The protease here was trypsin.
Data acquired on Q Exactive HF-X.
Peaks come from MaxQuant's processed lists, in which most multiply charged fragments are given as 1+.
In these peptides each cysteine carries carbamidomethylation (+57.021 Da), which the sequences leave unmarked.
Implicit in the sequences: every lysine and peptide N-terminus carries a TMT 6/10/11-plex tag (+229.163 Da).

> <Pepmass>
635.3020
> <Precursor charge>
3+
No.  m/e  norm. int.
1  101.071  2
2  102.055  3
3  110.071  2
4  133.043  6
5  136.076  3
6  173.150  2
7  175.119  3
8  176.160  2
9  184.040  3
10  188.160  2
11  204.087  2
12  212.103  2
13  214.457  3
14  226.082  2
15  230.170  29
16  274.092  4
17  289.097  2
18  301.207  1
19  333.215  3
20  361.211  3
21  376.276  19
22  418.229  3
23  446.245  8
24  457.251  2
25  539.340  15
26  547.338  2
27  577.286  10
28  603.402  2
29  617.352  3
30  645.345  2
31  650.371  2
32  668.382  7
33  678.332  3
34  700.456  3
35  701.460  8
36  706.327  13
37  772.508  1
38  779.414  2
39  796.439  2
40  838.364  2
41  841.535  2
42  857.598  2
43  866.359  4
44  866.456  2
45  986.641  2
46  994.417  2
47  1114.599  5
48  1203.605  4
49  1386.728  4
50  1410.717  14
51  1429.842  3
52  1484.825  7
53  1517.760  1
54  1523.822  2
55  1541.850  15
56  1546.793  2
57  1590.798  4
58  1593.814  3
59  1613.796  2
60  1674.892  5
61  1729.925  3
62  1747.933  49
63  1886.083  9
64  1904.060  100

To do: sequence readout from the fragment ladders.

Neutral mass 1902.884 Da (precursor m/z 635.3020, 3+).

y-ion series, C-terminus onward, starting at 19.018 (water plus a proton):
y1 376.276: +357.258 = K(+229.16)
y2 539.340: +163.064 = Y
y3 668.382: +129.042 = E
y4 796.439: +128.057 = Q
Whole peptide (MH+) minus the last y ion: 1107.45 = a gap, not read here

b-ion series, N-terminus onward, starting at 1.007 (a proton):
b2 446.245: +445.238 = a gap consistent with D + T, or E + S, after taking off the terminal +229.16
b3 577.286: +131.041 = M
b4 706.327: +129.041 = E
b5 866.359: +160.032 = C(+57.02)
b6 994.417: +128.058 = Q

Joining the ladders at b 994.417 and y 796.439: 114.04 = N

Sequence with mass gaps: [445.238]MECQNQEYK.

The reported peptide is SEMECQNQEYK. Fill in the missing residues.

[TMT6plex]-SE weighs 445.238, for the gap of 445.238.
Total: 1902.886 Da calculated, 1902.884 Da from the precursor.

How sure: 99%
Identified fragments:
  101.07 imm(Q)
  102.06 imm(E)
  133.04 imm(C(cam))
  136.08 imm(Y)
  230.17 cleaved tag
  376.28 y1
  446.25 b2
  539.34 y2
  577.29 b3
  650.37 y3-H2O
  668.38 y3
  678.33 a4
  706.33 b4
  779.41 y4-NH3
  796.44 y4
  838.36 a5
  866.36 b5
  994.42 b6